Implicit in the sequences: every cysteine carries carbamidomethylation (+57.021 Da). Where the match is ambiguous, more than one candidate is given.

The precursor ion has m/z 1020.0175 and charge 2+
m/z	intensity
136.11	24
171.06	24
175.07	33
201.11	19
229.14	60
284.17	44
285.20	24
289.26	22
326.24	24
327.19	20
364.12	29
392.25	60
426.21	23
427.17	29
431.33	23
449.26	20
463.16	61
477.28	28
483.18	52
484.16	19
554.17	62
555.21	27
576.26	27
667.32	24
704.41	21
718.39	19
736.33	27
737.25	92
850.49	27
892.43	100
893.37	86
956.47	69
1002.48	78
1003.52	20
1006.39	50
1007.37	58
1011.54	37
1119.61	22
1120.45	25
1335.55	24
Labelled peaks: 175.07 [y1 +R] | 289.26 [y3 +GG] | 426.21 [y4 +H] | 483.18 [y5 +G] | 554.17 [y6 +A] | 667.32 [y7 +L] | 892.43 [y9 +PQ] | 1007.37 [y10 +N[+0.9840]] | 1120.45 [y11 +I] | 1335.55 [y13 +SQ] | 229.14 [b2 +VE] | 392.25 [b3 +Y] | 463.16 [b4 +A] | 576.26 [b5 +L] | 704.41 [b6 +Q] | 201.11 [a2] | 364.12 [a3] | 136.11 [imm. Y] | 484.16 [y5 isotope] | 555.21 [y6 isotope]
Proposed peptide: VEYALQSQIN[+0.9840]PQLAGHGGR - 40%; else VEYALQSQ[+0.9840]INPQLAGHGGR - 30%; else VEYALQSQINPQ[+0.9840]LAGHGGR - 20%
The peaks do not settle the modification site.
Precursor neutral mass: 2038.020 Da

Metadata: The specimen is from Salmonella phage SPN3US. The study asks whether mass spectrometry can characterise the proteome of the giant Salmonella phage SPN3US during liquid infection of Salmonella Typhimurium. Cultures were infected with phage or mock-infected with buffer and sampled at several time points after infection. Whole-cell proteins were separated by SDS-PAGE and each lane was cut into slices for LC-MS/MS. Protease used: trypsin. The experiment used Orbitrap Fusion Lumos as its mass spectrometer. Low-resolution MS/MS; allow 0.5 m/z on fragment masses.